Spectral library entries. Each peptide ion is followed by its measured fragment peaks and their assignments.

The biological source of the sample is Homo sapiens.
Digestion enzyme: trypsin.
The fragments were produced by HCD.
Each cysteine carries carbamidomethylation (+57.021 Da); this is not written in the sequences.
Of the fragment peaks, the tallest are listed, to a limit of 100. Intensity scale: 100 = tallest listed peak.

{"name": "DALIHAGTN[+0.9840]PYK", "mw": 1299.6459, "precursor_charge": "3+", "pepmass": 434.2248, "masses": [888.427, 791.415, 772.685, 769.303, 752.358, 751.366, 750.387, 733.361, 714.329, 708.373, 685.394, 680.330, 679.343, 668.343, 623.352, 595.286, 582.349, 581.349, 580.271, 557.802, 539.615, 537.726, 532.303, 524.977, 501.257, 500.772, 500.284, 485.291, 482.202, 481.218, 464.190, 461.277, 444.716, 444.225, 430.204, 413.221, 407.232, 406.341, 389.219, 377.179, 364.236, 348.988, 346.224, 339.102, 334.730, 322.917, 322.188, 320.921, 310.179, 272.176, 262.152, 261.124, 254.150, 251.151, 250.646, 237.125, 234.125, 233.129, 227.176, 223.155, 218.150, 215.140, 212.948, 210.952, 210.111, 209.104, 208.954, 204.119, 202.108, 201.123, 199.182, 195.113, 187.072, 187.057, 185.165, 185.129, 175.120, 173.130, 171.149, 166.967, 166.062, 159.113, 159.077, 157.134, 149.024, 147.114, 147.104, 147.076, 143.118, 142.050, 141.103, 141.067, 136.076, 134.994, 130.087, 129.103, 129.066, 120.082, 114.055, 110.072], "heights": [20, 4, 3, 3, 16, 52, 3, 3, 3, 25, 10, 27, 5, 10, 3, 15, 4, 3, 3, 11, 3, 4, 3, 3, 22, 3, 9, 3, 46, 3, 5, 3, 58, 10, 3, 3, 97, 3, 3, 4, 16, 2, 3, 2, 40, 12, 6, 3, 16, 3, 13, 13, 4, 32, 4, 3, 10, 12, 3, 4, 9, 5, 5, 28, 3, 13, 9, 2, 3, 4, 16, 3, 40, 2, 3, 2, 5, 4, 3, 2, 14, 12, 100, 6, 16, 37, 2, 3, 3, 2, 3, 16, 16, 5, 19, 35, 4, 16, 3, 36], "annotation": ["y8", "", "", "", "", "y7", "", "y7-H2O", "", "", "", "y6", "", "", "", "", "", "", "", "y10++", "", "", "", "", "y9++", "", "", "", "", "", "", "", "y8++", "", "", "", "y3", "", "y3-H2O", "", "LIH internal", "", "", "", "", "", "IHA internal", "", "y2", "", "", "PY internal", "", "IH internal", "", "", "", "PY-CO internal", "LI internal", "IH-CO internal", "", "", "", "", "", "HA internal", "", "y3++", "", "", "LI-CO internal", "", "b2", "", "", "AL internal", "", "", "", "", "", "", "a2", "AL-CO internal", "", "y1", "", "", "", "", "", "", "imm. Y", "", "y1-NH3", "y1-H2O", "AG internal", "", "", "imm. H"]}
Confidence: 99%

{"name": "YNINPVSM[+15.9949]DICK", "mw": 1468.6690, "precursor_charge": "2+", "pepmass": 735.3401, "masses": [1211.624, 1192.568, 1139.712, 1128.573, 1079.485, 1054.568, 1039.631, 1031.614, 1030.602, 1015.499, 1002.995, 990.567, 985.577, 984.582, 965.441, 941.492, 931.457, 901.443, 879.440, 877.459, 870.537, 868.539, 848.453, 831.918, 823.404, 776.398, 769.317, 756.455, 726.890, 726.408, 705.315, 705.200, 703.887, 682.287, 659.309, 641.840, 620.384, 584.331, 552.337, 543.264, 535.257, 533.277, 505.242, 488.215, 483.733, 483.225, 460.222, 443.195, 420.229, 417.198, 409.153, 391.198, 389.208, 358.250, 346.176, 341.217, 316.167, 313.114, 311.171, 307.143, 304.115, 286.105, 278.114, 276.158, 261.087, 258.171, 258.145, 256.129, 250.120, 249.124, 244.166, 244.092, 242.150, 241.144, 234.145, 233.092, 228.135, 215.139, 213.160, 212.104, 201.124, 200.140, 197.129, 187.107, 187.071, 185.165, 183.149, 173.128, 171.076, 169.133, 159.113, 147.113, 141.102, 136.076, 130.086, 129.102, 120.081, 110.072, 102.056, 101.071], "heights": [3, 8, 3, 3, 26, 6, 6, 10, 7, 13, 3, 3, 3, 3, 59, 10, 3, 25, 3, 10, 3, 7, 13, 10, 3, 8, 18, 7, 4, 3, 5, 6, 48, 4, 3, 3, 6, 14, 4, 3, 8, 10, 9, 4, 4, 15, 3, 7, 8, 4, 3, 14, 3, 3, 7, 10, 4, 3, 3, 11, 12, 8, 100, 2, 16, 7, 2, 3, 9, 3, 13, 4, 7, 3, 8, 14, 16, 3, 3, 3, 16, 11, 8, 4, 3, 4, 3, 18, 5, 3, 6, 26, 3, 54, 13, 27, 20, 3, 3, 3], "annotation": ["", "y10", "", "y10-CH4SO", "y9", "", "", "", "", "", "", "", "", "", "y8", "", "", "y8-CH4SO", "", "", "", "", "", "", "", "", "y6", "", "", "", "", "", "", "y5", "PVSM[+15.9949]DI internal", "", "", "", "", "", "y4", "", "b4", "b4-NH3", "", "y8++", "", "", "y3", "", "", "b3", "", "", "", "", "", "", "NPV internal", "y2", "", "", "b2", "", "b2-NH3", "", "", "", "a2", "", "", "", "", "", "", "", "NI internal", "", "", "NP internal", "", "NI-CO internal", "PV internal", "VS internal", "", "", "", "", "", "PV-CO internal", "VS-CO internal", "y1", "", "imm. Y", "y1-NH3", "y1-H2O", "", "", "", ""]}
Confidence: 99%

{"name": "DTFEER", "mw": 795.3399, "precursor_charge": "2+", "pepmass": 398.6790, "masses": [691.304, 681.328, 628.335, 581.186, 580.275, 563.252, 562.266, 433.206, 416.190, 415.196, 389.673, 366.670, 346.141, 318.147, 305.992, 304.163, 303.651, 295.013, 290.641, 287.136, 286.152, 281.981, 277.120, 274.120, 269.126, 259.111, 249.124, 237.991, 231.114, 221.129, 217.083, 199.073, 189.088, 175.120, 171.077, 170.093, 158.093, 153.067, 144.066, 129.103, 129.067, 126.056, 120.082, 111.056], "heights": [4, 2, 2, 1, 100, 4, 2, 54, 2, 8, 3, 4, 3, 3, 25, 44, 2, 9, 6, 5, 3, 5, 4, 2, 4, 2, 6, 5, 6, 7, 16, 6, 45, 21, 7, 4, 5, 2, 40, 4, 4, 9, 29, 1], "annotation": ["", "y5", "", "", "y4", "y4-NH3", "y4-H2O", "y3", "", "y3-H2O", "precursor-H2O++", "", "b3-H2O", "", "", "y2", "", "", "y4++", "y2-NH3", "y2-H2O", "", "FE internal", "", "", "FE-H2O internal", "TF internal", "", "TF-H2O internal", "TF-CO internal", "b2", "b2-H2O", "a2", "y1", "", "", "y1-NH3", "", "", "", "", "", "imm. F", ""]}
Confidence: 99%